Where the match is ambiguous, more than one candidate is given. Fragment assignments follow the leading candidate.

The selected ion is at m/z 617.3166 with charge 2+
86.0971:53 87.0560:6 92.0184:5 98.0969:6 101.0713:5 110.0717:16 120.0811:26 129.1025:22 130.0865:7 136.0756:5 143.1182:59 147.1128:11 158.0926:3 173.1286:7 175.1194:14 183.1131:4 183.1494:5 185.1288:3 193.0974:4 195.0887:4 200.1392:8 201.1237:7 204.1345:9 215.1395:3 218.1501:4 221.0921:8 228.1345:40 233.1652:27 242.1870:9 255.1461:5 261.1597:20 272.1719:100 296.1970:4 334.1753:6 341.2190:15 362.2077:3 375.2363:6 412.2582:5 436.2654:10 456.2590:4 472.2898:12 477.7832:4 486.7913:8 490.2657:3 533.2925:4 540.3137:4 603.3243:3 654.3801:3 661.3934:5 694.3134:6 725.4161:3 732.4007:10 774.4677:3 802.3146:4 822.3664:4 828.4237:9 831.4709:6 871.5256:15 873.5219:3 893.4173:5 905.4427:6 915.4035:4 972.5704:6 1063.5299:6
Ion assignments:
y(2) 272.1719
a(1) 143.1182
Imm-L/I 86.0971
b(2) 228.1345
b(3) 341.2190
y(1) 175.1194
a(2) 200.1392
y(6) 694.3134
y(10) 1063.5299
Imm-Q 101.0713
b(4) 412.2582
y(8) 893.4173
Imm-Y 136.0756
y(2)-NH3 255.1461
b(5) 540.3137
y(7) 822.3664
y(1)-NH3 158.0926
int(LA) 185.1288
Possible peptides:
- [+57.0215]-IGLAQYSGDPR | 0.90
Modified residues: carbamidomethylation on the N-terminus; Chemical formula: C53H84N16O18; Monoisotopic mass: 1232.6150 Da; Precursor mass error: +3.0 ppm; Precursor neutral mass: 1232.619 Da; Order taken from the database: Y6-D9

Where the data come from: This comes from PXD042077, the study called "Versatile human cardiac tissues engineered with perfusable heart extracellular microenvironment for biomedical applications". Organism: Sus scrofa domesticus. Sample details: material: decellularized heart extracellular matrix hydrogel. Digest: trypsin. Acquisition details: instrument Q Exactive HF, fragmentation HCD.